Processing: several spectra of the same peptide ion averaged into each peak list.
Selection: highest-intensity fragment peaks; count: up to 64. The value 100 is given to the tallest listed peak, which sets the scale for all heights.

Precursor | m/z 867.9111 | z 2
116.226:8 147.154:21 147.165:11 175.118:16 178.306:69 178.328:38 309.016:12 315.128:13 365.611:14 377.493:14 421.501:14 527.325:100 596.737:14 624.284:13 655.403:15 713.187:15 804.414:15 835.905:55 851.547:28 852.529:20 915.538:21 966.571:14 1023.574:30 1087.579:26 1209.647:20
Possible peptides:
1) ADGAM(ox)DAGN(deam)M(ox)LKPALAR, probability 90%
Mods: oxidation on M5, deamidation on N9 and oxidation on M10; Chemical formula: C70H119N21O26S2; Calculated mass: 1733.8077 Da; Cleavages seen: 5 of 16; Stretches of unproven order: A1-A4, M5-A7, G8-N9, M10-K12, P13-A16
Ions assigned: y1 = 175.12, y5 = 527.33, y8 = 915.54, y10 = 1087.58, b4 = 315.13, y8-CH4SO = 851.55, y9-CH4SO = 966.57, y10-CH4SO = 1023.57, y12-CH4SO = 1209.65, parent-CH4SO++ = 835.91

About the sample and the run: Sampled organism(s): Escherichia coli. Peptides were fragmented with HCD.